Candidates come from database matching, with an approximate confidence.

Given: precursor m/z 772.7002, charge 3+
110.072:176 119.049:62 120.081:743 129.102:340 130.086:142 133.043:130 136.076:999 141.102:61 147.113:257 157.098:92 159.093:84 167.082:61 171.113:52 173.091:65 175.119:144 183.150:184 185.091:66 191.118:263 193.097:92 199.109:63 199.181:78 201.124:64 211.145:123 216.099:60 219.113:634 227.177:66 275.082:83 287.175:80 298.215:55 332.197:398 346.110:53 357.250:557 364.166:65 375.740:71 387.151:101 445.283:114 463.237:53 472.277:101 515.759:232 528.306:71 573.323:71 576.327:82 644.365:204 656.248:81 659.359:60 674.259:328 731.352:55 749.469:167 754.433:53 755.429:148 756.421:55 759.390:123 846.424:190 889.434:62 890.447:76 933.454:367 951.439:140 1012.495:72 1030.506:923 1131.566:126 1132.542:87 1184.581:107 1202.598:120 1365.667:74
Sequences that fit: {"FALLMTNC(cam)YATPSSN(deam)ATDPLK": "99%"}
PTMs: carbamidomethylation on C8 and deamidation on N15; Monoisotopic mass: 2315.0814 Da; Error: -1.1 ppm; Bond coverage: 16 of 20; Source protein: Uromodulin (UMOD, P07911); Protein's organism: Homo sapiens; Order not shown by the fragments: F1-A2, T6-C8, P19-L20
Peak identities: Y immonium at 136.076, y10 at 1030.506, F immonium at 120.081, b2 at 219.113, y3 at 357.250, b3 at 332.197, y9 at 933.454, y1-H2O at 129.102, a2 at 191.118, y1 at 147.113, y10++ at 515.759, y6 at 644.365, y8 at 846.424, int PL-CO at 183.150, y1-NH3 at 130.086, b8 at 951.439, C(cam) immonium at 133.043, y11 at 1131.566, int PL at 211.145, y7 at 759.390, y12 at 1202.598, b4 at 445.283, y12-H2O at 1184.581, int PSSN(deam) at 387.151, y4 at 472.277, int PS-CO at 157.098, int NC(cam) at 275.082, b5 at 576.327, int LL-CO at 199.181, y13 at 1365.667, y10-H2O at 1012.495, y5 at 573.323, int LL at 227.177, int PS at 185.091, int AT at 173.091, int TP at 199.109, int PS-H2O at 167.082, b6-H2O at 659.359, int TN at 216.099, int ALL at 298.215, int TP-CO at 171.113

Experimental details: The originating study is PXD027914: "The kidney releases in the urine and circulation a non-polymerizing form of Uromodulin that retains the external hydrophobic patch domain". Species sampled: Homo sapiens. Digestion enzyme: trypsin. Peptides were fragmented with HCD.